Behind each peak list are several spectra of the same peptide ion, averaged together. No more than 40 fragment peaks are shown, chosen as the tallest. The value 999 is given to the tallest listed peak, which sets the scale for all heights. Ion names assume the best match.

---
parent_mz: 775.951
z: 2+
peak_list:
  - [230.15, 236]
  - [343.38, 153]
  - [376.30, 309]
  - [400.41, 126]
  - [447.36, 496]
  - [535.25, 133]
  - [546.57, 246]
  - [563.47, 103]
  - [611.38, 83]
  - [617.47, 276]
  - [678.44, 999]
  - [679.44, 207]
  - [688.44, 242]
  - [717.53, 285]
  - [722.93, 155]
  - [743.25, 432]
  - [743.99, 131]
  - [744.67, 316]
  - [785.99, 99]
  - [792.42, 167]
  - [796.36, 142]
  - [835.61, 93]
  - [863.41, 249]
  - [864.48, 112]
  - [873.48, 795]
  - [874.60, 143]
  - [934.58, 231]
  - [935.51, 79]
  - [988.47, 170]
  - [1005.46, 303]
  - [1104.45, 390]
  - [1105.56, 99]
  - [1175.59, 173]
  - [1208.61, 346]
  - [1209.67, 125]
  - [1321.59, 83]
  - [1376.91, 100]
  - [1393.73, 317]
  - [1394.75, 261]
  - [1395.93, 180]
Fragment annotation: 376.30 = y(1)+, 447.36 = y(2)+, 546.57 = y(3)+, 617.47 = y(4)+, 688.44 = y(5)+, 873.48 = y(7)+, 1208.61 = y(10)+, 343.38 = b(1)+, 400.41 = b(2)+, 563.47 = b(3)+, 678.44 = b(4)+, 792.42 = b(5)+, 863.41 = b(6)+, 934.58 = b(7)+, 1005.46 = b(8)+, 1104.45 = b(9)+, 1175.59 = b(10)+, 535.25 = a(3)+, 988.47 = y(8)+ or b(8)-NH3+, 679.44 = b(4)+ isotope, 864.48 = b(6)+ isotope, 874.60 = y(7)+ isotope, 935.51 = b(7)+ isotope, 1105.56 = b(9)+ isotope, 1209.67 = y(10)+ isotope
Proposed peptide: [+229.1629]-IGYDNAAAVAK[+229.1629]
Estimated confidence: 99%
Elemental formula: C64[13C]8H117N15[15N]2O20

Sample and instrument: Species: Zea mays. Fragmentation was done with CID. Fragments were measured at unit resolution, so match them within 0.5 m/z.